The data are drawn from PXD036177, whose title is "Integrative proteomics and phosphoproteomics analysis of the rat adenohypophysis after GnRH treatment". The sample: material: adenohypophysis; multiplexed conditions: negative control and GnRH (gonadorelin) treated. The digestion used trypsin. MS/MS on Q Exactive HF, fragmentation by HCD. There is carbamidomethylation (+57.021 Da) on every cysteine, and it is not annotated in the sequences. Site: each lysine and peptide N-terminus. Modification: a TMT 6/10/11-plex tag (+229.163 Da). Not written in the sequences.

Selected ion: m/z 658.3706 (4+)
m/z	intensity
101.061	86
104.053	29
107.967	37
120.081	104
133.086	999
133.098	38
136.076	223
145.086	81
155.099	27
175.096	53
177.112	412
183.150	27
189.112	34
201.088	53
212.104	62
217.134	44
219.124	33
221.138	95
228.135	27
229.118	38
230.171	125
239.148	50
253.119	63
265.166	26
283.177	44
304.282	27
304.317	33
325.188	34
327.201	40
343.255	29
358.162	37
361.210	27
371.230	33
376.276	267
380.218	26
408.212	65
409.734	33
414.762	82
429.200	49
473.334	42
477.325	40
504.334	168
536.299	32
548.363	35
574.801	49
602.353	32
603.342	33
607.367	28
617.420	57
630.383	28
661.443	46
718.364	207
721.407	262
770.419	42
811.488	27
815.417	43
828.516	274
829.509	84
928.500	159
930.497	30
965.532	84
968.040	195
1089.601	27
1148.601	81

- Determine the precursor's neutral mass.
  2629.453 Da = 4 × (m/z − 1.00728).

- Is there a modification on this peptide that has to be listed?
  No reportable modification.

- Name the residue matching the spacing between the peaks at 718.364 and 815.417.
  Observed 97.053, residue mass 97.053, matched to proline (P).

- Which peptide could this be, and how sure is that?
  EIMDPLYGIAEVEIPNIQK
Confidence: 99%

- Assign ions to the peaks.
  y5	828.516
y1	376.276
immonium Y	136.076
b4	718.364
y2	504.334
b6	928.500
whole tag	230.171
y5++	414.762
y3	617.420
AEVE internal	429.200
b5	815.417
EVE internal	358.162
IPN internal	325.188
b3	603.342
immonium M	104.053
y5-NH3	811.488

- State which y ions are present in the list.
  y1, y2, y3 and y5.